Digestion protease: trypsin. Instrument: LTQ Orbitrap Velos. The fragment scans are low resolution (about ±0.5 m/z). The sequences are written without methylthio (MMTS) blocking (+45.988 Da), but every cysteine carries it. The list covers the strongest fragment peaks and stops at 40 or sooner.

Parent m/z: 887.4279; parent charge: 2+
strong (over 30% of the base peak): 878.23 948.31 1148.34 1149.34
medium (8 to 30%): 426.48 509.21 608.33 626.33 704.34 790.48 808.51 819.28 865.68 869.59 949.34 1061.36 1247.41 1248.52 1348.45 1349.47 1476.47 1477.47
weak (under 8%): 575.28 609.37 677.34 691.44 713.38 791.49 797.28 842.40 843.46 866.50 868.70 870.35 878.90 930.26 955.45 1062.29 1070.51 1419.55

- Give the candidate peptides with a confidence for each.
  1. SPIGATVSIEDENEGQK	99%

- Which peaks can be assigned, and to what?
  575.28 y5; 704.34 y6; 819.28 y7; 948.31 y8; 1061.36 y9; 1148.34 y10; 1247.41 y11; 1348.45 y12; 1419.55 y13; 1476.47 y14; 626.33 b7; 713.38 b8; 955.45 b10; 1070.51 b11; 930.26 y8-18; 509.21 b6-18; 608.33 b7-18; 808.51 b9-18; 878.23 p-18^2; 609.37 b7-18 M+1; 949.34 y8 M+1; 1062.29 y9 M+1; 1149.34 y10 M+1; 1248.52 y11 M+1; 1349.47 y12 M+1; 1477.47 y14 M+1

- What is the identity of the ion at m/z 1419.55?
  m/z 1419.55 represents y13, namely the last 13 residues (ATVSIEDENEGQK), charge 1+.

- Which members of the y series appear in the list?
  y5, y6, y7, y8, y9, y10, y11, y12, y13 and y14.